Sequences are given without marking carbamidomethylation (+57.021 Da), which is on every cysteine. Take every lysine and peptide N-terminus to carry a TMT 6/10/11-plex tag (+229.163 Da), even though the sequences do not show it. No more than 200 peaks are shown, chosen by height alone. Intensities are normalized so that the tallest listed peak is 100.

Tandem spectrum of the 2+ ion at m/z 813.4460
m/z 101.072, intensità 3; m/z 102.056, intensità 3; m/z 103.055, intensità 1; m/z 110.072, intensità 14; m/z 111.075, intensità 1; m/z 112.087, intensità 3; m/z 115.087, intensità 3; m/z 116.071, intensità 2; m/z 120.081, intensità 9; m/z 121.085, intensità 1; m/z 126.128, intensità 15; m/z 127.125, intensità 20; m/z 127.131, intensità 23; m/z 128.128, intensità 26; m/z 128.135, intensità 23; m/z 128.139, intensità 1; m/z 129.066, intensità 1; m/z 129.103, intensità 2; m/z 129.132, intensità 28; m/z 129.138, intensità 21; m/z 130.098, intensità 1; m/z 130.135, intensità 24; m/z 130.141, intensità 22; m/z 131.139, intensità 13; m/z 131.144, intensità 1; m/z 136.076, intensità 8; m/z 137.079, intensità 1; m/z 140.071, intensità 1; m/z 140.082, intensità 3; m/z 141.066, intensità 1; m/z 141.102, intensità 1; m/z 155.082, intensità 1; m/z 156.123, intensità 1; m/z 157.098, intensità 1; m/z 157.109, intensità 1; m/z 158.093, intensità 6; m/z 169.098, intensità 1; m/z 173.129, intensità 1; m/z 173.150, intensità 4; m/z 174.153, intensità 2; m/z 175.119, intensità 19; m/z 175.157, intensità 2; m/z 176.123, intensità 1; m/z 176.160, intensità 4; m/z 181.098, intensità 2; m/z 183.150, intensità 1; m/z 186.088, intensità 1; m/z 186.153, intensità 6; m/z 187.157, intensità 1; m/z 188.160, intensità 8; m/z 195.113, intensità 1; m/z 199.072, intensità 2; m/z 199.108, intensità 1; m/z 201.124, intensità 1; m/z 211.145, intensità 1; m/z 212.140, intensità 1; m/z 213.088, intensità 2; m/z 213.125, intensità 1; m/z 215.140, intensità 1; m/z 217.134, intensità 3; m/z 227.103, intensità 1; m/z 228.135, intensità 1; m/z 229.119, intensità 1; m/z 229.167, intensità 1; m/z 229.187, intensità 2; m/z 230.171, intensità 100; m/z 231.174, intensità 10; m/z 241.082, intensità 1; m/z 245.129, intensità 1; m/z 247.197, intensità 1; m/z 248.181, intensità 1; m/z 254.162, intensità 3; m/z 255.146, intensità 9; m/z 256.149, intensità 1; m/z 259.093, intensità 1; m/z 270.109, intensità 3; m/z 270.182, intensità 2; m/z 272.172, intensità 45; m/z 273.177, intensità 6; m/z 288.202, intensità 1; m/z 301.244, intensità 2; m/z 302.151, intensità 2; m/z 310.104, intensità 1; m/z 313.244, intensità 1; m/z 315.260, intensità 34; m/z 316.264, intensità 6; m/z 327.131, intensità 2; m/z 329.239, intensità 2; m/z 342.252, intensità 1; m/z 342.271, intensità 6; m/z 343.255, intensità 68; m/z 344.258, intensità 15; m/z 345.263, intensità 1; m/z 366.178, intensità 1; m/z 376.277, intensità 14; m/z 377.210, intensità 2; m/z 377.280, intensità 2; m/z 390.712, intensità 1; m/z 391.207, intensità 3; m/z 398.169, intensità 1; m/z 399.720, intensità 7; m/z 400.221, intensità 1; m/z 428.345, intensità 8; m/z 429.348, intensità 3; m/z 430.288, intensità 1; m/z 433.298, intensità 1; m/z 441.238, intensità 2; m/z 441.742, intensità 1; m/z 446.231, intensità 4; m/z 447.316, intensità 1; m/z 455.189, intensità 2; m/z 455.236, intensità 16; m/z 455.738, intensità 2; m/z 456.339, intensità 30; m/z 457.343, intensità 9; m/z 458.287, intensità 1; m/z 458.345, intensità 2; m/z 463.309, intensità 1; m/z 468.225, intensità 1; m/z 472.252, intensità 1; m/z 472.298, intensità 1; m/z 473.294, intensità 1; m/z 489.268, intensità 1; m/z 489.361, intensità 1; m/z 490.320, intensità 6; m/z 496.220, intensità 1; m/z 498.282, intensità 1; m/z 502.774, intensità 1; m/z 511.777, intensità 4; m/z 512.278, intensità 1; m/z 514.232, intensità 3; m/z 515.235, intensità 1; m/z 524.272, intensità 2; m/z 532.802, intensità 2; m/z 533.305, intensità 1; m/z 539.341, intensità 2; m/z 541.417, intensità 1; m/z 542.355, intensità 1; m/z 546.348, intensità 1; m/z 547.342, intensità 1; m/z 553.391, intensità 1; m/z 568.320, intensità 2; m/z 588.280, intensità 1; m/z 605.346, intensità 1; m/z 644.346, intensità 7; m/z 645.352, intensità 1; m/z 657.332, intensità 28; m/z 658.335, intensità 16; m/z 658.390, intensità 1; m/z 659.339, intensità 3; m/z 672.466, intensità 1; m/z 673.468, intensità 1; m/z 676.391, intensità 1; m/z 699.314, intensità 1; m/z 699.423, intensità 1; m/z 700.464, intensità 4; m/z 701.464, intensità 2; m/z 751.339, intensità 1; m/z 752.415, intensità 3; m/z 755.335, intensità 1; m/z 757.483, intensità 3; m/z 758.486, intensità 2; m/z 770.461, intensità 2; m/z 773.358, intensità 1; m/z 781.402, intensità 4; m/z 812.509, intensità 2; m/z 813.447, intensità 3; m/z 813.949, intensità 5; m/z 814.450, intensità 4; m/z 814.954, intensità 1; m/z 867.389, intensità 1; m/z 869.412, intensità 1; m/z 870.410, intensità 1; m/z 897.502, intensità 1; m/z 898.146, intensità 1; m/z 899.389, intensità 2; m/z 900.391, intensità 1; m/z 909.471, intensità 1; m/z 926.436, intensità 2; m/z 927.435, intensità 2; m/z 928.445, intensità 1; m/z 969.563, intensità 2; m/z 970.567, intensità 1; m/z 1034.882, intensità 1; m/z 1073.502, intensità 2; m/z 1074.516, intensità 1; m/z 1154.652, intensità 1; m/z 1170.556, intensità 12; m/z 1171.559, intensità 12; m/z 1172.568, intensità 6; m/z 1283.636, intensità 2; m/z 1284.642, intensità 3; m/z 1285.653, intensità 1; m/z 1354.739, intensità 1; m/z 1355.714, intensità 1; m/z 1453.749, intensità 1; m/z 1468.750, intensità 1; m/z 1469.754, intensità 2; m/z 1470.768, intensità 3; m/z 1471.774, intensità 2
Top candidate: LLPFGPDGQAEPR
Probability correct: 99%
PTMs: only the fixed ones
Elemental formula: C71[13C]4H117N18[15N]O21
Calculated monoisotopic mass: 1624.8776 Da
Mass error: -0.1 ppm
Matched intensity: 76%
Bond coverage: 9 of 12
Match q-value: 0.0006
Measured neutral mass: 1624.877 Da
Identified fragments:
- y1, 175.119
- y2, 272.172
- y4, 472.252
- y6, 657.332
- y8, 869.412
- y9, 926.436
- y10, 1073.502
- y11, 1170.556
- y12, 1283.636
- b1, 343.255
- b2, 456.339
- b3, 553.391
- b4, 700.464
- b5, 757.483
- b7, 969.563
- b9, 1154.652
- y1-H2O, 157.109
- y1-NH3, 158.093
- y2-H2O, 254.162
- y2-NH3, 255.146
- y7-NH3, 755.335
- a1, 315.260
- a2, 428.345
- a4, 672.466
- parent^2+, 813.447
- int. GP, 155.082
- int. LP-CO, 183.150
- int. GQ, 186.088
- int. EP-CO, 199.108
- int. LP, 211.145
- int. PD, 213.088
- int. PF-CO, 217.134
- int. EP, 227.103
- int. PF, 245.129
- int. GPD, 270.109
- int. PFG, 302.151
- int. GPDG, 327.131
- int. PDGQ, 398.169
- int. PFGPD, 514.232
- immonium Q, 101.072
- immonium E, 102.056
- immonium R-NH3, 112.087
- immonium F, 120.081
- whole tag, 230.171
- tag reporter, 126.128
- tag reporter, 127.125
- tag reporter, 127.131
- tag reporter, 128.128
- tag reporter, 128.135
- tag reporter, 128.139
- tag reporter, 129.132
- tag reporter, 129.138
- tag reporter, 130.135
- tag reporter, 130.141
- tag reporter, 131.139
- tag reporter, 131.144
- immonium F 13C, 121.085
- y1 13C, 176.123
- whole tag 13C, 231.174
- y2-NH3 13C, 256.149
- y2 13C, 273.177
- a1 13C, 316.264
- b1 13C, 344.258
- b1 13C2, 345.263
- a2 13C, 429.348
- b2 13C, 457.343
- b2 13C2, 458.345
- int. PFGPD 13C, 515.235
- y6 13C, 658.335
- y6 13C2, 659.339
- b4 13C, 701.464
- b5 13C, 758.486
- parent^2+ 13C, 813.949
- parent^2+ 13C2, 814.450
- parent^2+ 13C3, 814.954
- y8 13C, 870.410
- y9 13C, 927.435
- y9 13C2, 928.445
- b7 13C, 970.567
- y11 13C, 1171.559
- y11 13C2, 1172.568
- y12 13C, 1284.642
- y12 13C2, 1285.653

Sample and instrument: The sample comes from Mus musculus. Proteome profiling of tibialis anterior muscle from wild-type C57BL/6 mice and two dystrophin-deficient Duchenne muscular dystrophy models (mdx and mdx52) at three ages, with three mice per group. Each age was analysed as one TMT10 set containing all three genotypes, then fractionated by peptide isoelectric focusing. Sample details: strain: C57BL/6 background; material: tibialis anterior muscle; health: mixed: healthy and Duchenne muscular dystrophy models; time: 16 weeks of age; multiplexed genotypes: wild type, mdx, mdx52 (3 mice each); fraction: IEF fraction 38. Digestion: trypsin. For these measurements the instrument was Q Exactive and fragmentation was done by HCD.